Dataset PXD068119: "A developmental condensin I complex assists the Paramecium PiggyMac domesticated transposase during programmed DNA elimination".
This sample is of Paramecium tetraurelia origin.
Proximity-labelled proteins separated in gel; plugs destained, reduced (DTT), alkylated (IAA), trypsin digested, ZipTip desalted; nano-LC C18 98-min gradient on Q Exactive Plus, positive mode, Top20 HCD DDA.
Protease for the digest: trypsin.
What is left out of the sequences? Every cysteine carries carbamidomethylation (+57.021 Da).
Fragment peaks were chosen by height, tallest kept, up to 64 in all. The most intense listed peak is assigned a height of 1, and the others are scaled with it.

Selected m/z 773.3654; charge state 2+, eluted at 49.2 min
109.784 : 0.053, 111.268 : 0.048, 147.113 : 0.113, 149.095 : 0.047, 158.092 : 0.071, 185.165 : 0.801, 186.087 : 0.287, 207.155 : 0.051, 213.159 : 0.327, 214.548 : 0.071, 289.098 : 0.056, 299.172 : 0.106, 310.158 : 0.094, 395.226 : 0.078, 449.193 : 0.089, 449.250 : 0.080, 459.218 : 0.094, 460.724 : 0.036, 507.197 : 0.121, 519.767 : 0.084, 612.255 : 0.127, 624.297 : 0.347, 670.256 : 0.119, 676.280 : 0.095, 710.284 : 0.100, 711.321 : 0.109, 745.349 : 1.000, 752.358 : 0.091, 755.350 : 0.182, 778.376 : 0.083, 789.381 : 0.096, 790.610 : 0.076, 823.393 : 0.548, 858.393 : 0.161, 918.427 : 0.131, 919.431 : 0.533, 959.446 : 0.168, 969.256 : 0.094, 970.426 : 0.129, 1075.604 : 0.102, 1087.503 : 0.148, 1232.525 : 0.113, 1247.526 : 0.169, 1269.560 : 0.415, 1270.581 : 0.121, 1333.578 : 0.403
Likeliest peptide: VITDFM[Oxidation]AQGGDFTK
Est. probability: 99%
Modifications: oxidation on M6 | Monoisotopic mass: 1544.7181 Da | Precursor error: -1.2 ppm | Share of listed intensity explained: 37% | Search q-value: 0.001 | Protein's organism: Paramecium tetraurelia
Peak identities:
| m/z | ion |
|---|---|
| 147.11 | y1 +K |
| 395.23 | y3 +FT |
| 624.30 | y6 +GGD |
| 752.36 | y7 +Q |
| 823.39 | y8 +A |
| 970.43 | y9 +M[Oxidation] |
| 1232.53 | y11 +DF |
| 1333.58 | y12 +T |
| 213.16 | b2 +VI |
| 1087.50 | b11-CH4SO |
| 185.17 | a2 |